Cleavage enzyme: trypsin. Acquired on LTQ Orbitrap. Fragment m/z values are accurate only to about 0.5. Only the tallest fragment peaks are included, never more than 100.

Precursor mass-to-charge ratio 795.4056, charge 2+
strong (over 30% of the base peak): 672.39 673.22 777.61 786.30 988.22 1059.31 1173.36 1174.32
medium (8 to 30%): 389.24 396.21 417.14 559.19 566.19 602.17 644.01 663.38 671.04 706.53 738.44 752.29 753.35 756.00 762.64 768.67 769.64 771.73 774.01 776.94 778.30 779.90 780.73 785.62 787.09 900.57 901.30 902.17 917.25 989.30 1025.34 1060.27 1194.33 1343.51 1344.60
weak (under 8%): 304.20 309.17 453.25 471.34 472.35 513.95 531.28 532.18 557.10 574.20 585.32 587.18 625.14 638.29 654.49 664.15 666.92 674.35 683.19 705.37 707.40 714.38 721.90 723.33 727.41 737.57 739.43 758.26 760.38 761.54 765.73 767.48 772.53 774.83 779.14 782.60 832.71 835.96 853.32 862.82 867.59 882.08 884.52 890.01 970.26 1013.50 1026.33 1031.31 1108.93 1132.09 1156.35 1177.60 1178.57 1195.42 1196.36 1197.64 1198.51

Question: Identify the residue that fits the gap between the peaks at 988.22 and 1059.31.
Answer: The gap equals 71.09 and corresponds to alanine (A), which has a residue mass of 71.04.

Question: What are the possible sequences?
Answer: FVGINASDINYSAGR[+6.0201]
Confidence: secure

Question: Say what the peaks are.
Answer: 309.17 [y3 +AGR[+6.0201]], 396.21 [y4 +S], 559.19 [y5 +Y], 673.22 [y6 +N], 901.30 [y8 +DI], 988.22 [y9 +S], 1059.31 [y10 +A], 1173.36 [y11 +N], 587.18 [y11(2+)], 1343.51 [y13 +GI], 672.39 [y13(2+)], 417.14 [b4], 531.28 [b5 +N], 602.17 [b6 +A], 917.25 [b9 +SDI], 1031.31 [b10 +N], 1194.33 [b11 +Y], 970.26 [y9-H2O], 663.38 [y13-H2O(2+)], 585.32 [b6-NH3], 574.20 [a6], 674.35 [y6 isotope], 902.17 [y8 isotope], 989.30 [y9 isotope], 1060.27 [y10 isotope], 1174.32 [y11 isotope], 1195.42 [b11 isotope], 1344.60 [y13 isotope]

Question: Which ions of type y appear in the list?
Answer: y3, y4, y5, y6, y8, y9, y10, y11 and y13.